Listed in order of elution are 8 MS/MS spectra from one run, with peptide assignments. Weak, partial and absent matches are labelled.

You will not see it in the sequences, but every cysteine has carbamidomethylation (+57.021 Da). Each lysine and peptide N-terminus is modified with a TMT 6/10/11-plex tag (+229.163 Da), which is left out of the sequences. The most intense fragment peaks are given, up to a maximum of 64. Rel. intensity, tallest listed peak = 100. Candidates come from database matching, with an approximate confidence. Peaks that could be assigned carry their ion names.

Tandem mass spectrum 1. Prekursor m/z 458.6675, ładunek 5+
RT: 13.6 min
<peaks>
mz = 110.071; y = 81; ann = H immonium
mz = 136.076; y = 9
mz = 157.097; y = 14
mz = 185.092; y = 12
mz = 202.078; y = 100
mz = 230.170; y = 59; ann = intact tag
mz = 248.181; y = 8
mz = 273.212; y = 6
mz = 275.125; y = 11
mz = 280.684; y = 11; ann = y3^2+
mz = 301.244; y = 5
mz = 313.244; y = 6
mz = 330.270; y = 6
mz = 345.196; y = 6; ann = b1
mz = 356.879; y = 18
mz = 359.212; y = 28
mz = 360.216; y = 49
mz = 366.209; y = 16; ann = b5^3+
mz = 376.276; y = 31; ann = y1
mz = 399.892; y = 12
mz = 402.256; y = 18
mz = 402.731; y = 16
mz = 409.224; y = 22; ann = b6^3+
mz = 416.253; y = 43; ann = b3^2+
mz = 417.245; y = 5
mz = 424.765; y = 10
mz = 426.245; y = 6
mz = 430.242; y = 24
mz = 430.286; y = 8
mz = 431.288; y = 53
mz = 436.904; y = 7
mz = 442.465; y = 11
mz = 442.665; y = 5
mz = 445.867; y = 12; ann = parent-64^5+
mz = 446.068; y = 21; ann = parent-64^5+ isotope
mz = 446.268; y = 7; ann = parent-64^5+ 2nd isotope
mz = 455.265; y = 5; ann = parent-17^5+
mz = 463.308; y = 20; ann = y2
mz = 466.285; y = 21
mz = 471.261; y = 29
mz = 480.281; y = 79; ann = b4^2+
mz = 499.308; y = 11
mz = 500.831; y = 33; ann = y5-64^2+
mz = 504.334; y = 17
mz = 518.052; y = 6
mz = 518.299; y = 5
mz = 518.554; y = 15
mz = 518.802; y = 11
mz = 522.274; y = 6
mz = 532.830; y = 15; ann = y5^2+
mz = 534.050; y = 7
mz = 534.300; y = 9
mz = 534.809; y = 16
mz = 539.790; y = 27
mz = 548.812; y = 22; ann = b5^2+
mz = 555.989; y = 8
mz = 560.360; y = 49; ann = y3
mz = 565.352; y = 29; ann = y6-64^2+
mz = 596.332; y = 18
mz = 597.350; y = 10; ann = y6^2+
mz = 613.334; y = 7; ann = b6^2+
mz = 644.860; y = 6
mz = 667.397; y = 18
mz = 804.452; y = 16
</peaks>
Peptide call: DKEQHEM[Oxidation]KPSK
Conf.: 0.90

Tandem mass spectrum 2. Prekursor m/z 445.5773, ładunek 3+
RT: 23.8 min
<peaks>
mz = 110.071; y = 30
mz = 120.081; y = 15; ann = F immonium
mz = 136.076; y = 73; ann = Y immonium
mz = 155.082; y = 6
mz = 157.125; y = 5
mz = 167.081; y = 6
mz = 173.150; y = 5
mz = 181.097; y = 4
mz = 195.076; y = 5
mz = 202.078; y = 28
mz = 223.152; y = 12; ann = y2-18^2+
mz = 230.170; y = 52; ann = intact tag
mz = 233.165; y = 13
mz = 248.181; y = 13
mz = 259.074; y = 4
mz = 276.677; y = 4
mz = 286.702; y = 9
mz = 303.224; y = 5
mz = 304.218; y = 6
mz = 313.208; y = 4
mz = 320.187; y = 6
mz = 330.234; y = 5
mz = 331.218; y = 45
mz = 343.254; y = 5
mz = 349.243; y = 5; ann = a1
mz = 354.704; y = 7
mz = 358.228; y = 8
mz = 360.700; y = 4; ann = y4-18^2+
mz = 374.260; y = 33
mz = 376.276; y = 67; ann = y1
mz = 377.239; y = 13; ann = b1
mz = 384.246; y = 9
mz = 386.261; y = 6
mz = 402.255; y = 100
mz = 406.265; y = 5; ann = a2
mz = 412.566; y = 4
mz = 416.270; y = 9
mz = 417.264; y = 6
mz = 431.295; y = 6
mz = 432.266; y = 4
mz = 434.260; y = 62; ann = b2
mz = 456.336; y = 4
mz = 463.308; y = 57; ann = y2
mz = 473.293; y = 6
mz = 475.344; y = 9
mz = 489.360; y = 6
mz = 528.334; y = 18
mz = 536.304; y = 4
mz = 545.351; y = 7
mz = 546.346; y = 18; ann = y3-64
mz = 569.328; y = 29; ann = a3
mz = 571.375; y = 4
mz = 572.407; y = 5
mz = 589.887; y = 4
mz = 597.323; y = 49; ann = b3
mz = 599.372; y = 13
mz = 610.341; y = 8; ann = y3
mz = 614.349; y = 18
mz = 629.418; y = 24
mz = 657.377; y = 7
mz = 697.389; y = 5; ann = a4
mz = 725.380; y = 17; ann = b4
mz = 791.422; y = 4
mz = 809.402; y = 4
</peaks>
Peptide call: FGYQM[Oxidation]SK
Conf.: 0.90

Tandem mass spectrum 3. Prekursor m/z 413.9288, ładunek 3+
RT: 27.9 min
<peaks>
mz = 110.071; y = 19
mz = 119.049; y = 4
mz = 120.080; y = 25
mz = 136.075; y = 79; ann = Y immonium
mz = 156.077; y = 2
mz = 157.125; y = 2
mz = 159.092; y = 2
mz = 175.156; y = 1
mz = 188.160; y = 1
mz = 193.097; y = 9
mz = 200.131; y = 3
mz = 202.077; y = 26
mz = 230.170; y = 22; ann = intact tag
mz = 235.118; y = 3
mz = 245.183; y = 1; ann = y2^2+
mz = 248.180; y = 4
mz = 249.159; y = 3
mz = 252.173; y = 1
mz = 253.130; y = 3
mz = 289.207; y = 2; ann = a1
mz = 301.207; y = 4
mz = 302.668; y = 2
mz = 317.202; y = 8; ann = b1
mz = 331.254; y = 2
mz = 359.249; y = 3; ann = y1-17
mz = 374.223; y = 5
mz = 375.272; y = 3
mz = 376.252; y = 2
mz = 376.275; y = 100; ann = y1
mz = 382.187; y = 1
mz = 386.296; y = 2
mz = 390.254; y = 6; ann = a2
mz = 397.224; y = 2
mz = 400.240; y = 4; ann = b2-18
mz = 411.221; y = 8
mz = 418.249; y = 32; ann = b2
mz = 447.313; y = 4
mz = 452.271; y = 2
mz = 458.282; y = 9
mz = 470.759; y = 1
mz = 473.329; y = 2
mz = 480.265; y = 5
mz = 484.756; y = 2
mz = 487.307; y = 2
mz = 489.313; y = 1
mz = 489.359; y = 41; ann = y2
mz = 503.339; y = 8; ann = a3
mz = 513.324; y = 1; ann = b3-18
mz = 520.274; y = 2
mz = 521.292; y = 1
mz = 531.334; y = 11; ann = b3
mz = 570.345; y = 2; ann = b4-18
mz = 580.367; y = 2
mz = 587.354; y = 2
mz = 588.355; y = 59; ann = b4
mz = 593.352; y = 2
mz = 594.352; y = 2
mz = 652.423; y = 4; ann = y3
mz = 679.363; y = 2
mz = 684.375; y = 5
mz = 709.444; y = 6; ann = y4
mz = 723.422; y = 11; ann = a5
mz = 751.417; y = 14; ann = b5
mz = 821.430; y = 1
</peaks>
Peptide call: STIGYIK
Conf.: 0.45
Alternative assignments: STLGYIK, 0.45
These differ only by I and L, which have the same mass.

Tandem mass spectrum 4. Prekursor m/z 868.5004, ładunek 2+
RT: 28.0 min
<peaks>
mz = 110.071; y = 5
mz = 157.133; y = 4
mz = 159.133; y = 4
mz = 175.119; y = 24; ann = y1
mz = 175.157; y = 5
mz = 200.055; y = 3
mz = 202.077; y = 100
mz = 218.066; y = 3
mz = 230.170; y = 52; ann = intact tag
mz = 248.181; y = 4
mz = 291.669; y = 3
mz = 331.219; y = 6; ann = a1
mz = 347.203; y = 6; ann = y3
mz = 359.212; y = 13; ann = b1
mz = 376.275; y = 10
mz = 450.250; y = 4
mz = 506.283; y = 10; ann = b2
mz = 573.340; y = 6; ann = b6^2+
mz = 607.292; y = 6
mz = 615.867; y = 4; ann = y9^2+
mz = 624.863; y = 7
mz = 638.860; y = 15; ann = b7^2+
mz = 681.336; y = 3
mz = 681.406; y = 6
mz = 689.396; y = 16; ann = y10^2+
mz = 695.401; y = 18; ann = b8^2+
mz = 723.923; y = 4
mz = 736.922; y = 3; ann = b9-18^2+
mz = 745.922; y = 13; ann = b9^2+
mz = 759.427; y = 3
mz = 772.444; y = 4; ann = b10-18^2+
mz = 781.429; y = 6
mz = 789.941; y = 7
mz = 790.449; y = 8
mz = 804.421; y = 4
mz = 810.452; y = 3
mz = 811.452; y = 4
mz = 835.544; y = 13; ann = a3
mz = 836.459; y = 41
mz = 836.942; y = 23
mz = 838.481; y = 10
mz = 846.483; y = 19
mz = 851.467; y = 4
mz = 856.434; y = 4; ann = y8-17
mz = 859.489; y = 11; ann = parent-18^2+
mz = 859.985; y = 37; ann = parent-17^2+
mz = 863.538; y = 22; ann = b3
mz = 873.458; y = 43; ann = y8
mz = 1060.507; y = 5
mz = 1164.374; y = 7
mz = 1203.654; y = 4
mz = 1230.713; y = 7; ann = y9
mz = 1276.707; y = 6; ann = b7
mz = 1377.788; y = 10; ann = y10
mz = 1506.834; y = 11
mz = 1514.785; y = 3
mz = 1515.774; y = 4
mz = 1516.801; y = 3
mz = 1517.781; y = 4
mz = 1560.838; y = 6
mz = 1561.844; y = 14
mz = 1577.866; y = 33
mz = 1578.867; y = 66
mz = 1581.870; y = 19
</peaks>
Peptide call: EFKPGQMITAR
Conf.: 0.95

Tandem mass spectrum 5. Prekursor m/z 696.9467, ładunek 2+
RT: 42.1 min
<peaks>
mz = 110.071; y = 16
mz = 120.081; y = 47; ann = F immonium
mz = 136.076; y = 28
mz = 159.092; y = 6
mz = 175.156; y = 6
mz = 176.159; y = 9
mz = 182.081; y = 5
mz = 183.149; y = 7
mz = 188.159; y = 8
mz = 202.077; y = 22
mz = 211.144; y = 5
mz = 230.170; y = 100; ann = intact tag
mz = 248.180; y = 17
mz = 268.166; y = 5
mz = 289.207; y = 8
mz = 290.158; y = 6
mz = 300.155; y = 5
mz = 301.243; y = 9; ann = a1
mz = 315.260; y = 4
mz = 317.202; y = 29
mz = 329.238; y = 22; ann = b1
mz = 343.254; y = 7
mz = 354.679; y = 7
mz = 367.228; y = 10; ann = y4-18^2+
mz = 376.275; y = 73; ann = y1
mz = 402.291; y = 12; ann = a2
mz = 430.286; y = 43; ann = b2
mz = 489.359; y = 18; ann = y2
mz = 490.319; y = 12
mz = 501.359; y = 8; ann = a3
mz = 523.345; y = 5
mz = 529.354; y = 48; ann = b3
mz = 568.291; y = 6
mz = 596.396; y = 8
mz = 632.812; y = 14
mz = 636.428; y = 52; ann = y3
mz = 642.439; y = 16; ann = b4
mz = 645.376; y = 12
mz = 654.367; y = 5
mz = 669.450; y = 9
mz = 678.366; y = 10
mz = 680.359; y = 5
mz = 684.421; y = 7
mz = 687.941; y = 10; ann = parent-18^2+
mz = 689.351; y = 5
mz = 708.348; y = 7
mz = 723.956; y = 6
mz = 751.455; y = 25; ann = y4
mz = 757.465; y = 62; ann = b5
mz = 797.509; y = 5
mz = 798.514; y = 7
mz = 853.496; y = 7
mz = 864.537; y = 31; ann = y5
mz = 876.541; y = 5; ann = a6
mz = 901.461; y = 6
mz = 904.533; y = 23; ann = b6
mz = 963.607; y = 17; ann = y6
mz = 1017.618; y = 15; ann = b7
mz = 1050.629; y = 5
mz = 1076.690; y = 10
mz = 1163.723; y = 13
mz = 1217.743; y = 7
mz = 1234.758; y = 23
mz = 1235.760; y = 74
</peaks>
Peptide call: VTVIDFIK
Conf.: 0.50
Alternative assignments: VTVIFDIK, 0.25
Two adjacent residues could be the other way round.

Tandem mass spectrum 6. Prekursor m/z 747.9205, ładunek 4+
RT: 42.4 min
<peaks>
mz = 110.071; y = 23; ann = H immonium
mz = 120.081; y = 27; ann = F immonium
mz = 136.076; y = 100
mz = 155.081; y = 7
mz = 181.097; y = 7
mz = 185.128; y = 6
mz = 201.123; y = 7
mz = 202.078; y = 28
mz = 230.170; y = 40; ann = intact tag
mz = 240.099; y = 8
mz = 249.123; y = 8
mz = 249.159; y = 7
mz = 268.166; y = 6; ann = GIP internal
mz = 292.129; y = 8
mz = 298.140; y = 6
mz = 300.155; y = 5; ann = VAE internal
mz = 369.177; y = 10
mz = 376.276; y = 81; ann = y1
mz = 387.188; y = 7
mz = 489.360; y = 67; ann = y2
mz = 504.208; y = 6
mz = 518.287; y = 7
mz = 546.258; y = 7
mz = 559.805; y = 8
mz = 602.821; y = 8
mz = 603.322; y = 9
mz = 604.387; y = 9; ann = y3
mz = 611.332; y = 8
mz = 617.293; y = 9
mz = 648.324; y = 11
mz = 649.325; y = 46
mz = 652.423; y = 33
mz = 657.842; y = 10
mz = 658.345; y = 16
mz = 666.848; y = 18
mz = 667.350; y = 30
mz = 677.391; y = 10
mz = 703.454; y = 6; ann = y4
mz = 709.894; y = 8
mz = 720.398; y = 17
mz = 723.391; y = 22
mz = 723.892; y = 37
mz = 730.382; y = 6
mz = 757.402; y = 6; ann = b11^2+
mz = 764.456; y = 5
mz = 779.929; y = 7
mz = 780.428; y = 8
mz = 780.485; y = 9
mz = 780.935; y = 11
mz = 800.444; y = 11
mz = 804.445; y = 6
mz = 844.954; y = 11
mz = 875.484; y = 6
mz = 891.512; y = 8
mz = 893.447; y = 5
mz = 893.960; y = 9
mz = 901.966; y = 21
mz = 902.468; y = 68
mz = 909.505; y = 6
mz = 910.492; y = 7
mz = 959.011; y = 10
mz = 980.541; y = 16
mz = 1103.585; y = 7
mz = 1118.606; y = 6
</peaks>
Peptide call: FLSQPFHVAEQFTGIPGSLVDIK
Conf.: 0.60

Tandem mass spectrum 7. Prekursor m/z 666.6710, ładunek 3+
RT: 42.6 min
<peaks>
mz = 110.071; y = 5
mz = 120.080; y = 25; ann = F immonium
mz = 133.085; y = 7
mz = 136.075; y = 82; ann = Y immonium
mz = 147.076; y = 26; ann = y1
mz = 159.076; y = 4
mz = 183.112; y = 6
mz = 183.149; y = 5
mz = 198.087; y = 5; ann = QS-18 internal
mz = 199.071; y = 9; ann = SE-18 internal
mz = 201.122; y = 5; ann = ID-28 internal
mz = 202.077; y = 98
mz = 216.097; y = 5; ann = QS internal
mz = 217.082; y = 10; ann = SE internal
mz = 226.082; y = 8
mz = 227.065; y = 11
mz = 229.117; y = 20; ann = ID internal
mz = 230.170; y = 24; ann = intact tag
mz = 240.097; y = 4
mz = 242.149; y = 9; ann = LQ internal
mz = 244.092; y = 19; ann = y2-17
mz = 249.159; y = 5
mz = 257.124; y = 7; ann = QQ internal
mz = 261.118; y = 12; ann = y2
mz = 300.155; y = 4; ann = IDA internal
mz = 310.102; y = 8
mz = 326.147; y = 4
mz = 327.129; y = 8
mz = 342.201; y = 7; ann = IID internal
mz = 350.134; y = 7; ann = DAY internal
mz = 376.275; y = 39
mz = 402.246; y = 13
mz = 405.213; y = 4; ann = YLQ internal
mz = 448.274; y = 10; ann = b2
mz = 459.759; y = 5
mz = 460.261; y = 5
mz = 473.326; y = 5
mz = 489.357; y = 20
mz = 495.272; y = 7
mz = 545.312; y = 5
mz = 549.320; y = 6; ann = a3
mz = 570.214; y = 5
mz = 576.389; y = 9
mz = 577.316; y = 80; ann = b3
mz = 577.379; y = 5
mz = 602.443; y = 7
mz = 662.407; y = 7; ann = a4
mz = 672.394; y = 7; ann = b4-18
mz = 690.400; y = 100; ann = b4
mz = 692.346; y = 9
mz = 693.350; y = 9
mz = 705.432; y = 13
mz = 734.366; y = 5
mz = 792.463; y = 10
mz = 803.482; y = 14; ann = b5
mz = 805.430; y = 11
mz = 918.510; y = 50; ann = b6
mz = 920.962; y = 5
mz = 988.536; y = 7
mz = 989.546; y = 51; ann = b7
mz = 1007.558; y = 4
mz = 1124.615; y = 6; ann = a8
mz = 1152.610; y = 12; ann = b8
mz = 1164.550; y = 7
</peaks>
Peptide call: AFEIIDAYLQQSENQ
Conf.: 0.98

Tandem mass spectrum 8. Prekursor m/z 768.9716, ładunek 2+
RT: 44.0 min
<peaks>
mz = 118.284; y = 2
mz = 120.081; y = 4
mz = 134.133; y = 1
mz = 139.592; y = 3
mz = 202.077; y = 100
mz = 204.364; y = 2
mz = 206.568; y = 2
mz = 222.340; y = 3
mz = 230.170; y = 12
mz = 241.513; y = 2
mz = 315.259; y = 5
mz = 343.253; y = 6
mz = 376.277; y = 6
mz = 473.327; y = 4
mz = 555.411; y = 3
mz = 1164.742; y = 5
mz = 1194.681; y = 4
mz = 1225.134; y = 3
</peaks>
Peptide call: no peptide assigned

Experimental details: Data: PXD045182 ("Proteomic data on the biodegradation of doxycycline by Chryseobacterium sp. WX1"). Source organism: Chryseobacterium sp. P567. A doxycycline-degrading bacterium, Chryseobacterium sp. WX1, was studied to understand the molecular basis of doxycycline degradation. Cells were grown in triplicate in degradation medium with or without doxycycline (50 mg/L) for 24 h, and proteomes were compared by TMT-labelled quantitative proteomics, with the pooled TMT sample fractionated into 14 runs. Sample conditions: strain: WX1; material: cells; time: 24 h; medium: doxycycline degradation medium. The protein sample was treated with trypsin for digestion. The instrument in this experiment was Orbitrap Exploris 480; ions were fragmented by HCD.